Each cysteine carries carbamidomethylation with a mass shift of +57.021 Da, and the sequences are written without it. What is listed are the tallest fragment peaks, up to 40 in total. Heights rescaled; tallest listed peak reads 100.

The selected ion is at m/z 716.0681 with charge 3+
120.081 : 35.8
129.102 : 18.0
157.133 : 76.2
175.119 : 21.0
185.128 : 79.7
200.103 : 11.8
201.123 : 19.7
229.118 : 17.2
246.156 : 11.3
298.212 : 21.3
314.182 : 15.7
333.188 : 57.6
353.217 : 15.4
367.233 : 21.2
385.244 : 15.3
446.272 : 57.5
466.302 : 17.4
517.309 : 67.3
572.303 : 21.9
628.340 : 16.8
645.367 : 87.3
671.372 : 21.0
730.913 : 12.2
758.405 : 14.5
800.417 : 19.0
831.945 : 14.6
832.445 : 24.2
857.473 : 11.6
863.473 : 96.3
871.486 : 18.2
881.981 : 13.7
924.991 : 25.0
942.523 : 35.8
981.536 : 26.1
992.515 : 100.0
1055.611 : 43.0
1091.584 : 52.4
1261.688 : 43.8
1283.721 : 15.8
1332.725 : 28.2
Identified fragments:
- imm F, 120.081
- a2, 157.133
- y1, 175.119
- b2, 185.128
- internal AQ, 200.103
- internal LS, 201.123
- internal VE, 229.118
- y2, 246.156
- b3, 298.212
- y6-H2O^2, 314.182
- y3, 333.188
- b4-H2O, 367.233
- b4, 385.244
- y4, 446.272
- b5-H2O, 466.302
- y5, 517.309
- y6-NH3, 628.340
- y6, 645.367
- y14^2, 730.913
- y16^2, 831.945
- y16^2 iso1, 832.445
- y8, 863.473
- y18^2, 924.991
- b10, 942.523
- y19^2, 981.536
- y9, 992.515
- b11, 1055.611
- y10, 1091.584
- y12, 1261.688
- b13, 1283.721
- y13, 1332.725
Peptide: ALLSVSDKAGIVEFAQALSAR (prob. 99%)
Modified residues: none
Calculated mass: 2145.1794 Da
Matched intensity: 88%
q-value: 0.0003
Organism: Escherichia coli
Observed mass: 2145.182 Da

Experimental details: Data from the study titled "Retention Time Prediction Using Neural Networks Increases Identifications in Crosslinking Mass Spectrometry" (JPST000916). The sample derives from Escherichia coli. Conditions of this sample: material: Fanconi anaemia monoubiquitin ligase complex; extract: SCX fractionation; fraction: SCX 25 to 28. Cleavage enzyme: trypsin. Instrument = Q Exactive.